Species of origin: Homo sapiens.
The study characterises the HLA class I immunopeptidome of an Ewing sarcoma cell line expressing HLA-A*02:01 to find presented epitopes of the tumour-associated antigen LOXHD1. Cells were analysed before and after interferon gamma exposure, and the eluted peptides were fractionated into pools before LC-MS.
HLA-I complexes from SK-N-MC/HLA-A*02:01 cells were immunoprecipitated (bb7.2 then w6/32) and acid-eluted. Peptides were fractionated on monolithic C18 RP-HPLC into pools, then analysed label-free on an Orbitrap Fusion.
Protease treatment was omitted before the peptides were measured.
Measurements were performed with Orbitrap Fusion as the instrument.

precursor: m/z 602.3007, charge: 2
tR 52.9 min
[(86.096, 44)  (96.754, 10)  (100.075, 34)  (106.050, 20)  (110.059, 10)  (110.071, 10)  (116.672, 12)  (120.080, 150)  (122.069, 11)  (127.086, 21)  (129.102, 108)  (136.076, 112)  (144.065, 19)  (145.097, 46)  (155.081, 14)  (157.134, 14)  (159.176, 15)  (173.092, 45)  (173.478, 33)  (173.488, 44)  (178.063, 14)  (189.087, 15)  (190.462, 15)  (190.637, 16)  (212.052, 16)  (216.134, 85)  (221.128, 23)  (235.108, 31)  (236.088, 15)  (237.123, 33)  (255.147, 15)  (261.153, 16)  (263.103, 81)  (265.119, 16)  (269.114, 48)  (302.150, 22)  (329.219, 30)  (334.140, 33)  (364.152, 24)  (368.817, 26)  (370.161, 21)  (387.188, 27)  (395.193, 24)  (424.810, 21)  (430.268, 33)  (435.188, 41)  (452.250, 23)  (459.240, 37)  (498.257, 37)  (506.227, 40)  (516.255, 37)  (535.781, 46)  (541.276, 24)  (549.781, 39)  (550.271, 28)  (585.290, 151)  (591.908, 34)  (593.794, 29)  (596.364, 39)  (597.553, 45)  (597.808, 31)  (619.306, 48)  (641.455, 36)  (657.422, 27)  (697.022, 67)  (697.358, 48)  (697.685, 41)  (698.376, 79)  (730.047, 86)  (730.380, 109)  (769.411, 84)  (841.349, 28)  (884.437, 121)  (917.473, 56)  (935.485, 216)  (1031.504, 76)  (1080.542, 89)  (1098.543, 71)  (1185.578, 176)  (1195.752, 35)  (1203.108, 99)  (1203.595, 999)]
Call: ATFDAISKTYS
Estimated probability: 99%
Mods: none
Theoretical neutral mass: 1202.5819 Da
Mass error: +4.1 ppm
Protein's organism: Homo sapiens
Observed mass: 1202.587 Da
Stretches of unproven order: A1-T2
Fragment annotation: {"106.050": "y1", "269.114": "y2", "370.161": "y3", "498.257": "y4", "585.290": "y5", "698.376": "y6", "769.411": "y7", "884.437": "y8", "1031.504": "y9", "516.255": "y9^2", "173.092": "b2", "435.188": "b4", "506.227": "b5", "619.306": "b6", "935.485": "b9", "1098.543": "b10", "549.781": "b10^2", "155.081": "b2-H2O", "302.150": "b3-H2O", "917.473": "b9-H2O", "459.240": "b9-H2O^2", "1080.542": "b10-H2O", "145.097": "a2", "1203.595": "precursor", "329.219": "ISK internal", "334.140": "FDA internal", "364.152": "TFD internal", "387.188": "DAIS internal", "430.268": "ISKT internal", "86.096": "imm. L/I", "120.080": "imm. F", "136.076": "imm. Y"}